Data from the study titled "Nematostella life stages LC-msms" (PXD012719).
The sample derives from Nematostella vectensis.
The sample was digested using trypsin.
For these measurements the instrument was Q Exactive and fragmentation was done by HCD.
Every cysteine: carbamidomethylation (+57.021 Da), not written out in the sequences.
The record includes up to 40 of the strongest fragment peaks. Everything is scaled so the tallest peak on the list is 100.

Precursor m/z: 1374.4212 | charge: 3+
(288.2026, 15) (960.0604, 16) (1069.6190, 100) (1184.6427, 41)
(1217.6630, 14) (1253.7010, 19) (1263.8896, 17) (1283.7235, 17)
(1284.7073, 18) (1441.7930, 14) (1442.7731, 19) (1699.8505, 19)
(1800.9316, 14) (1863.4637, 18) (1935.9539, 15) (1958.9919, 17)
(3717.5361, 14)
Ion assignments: 288.2026 -> y2 | 1069.6190 -> y9 | 1184.6427 -> y10 | 1283.7235 -> y11 | 1441.7930 -> y13 | 1699.8505 -> y15 | 1800.9316 -> y16 | 1958.9919 -> y18 | 1253.7010 -> b11 | 960.0604 -> b18++
Interpretation: DLLEDKLANKIPVVSVIAIMGTTEESAVDPLTDILELR
Estimated probability: 0.90
Error: +4.6 ppm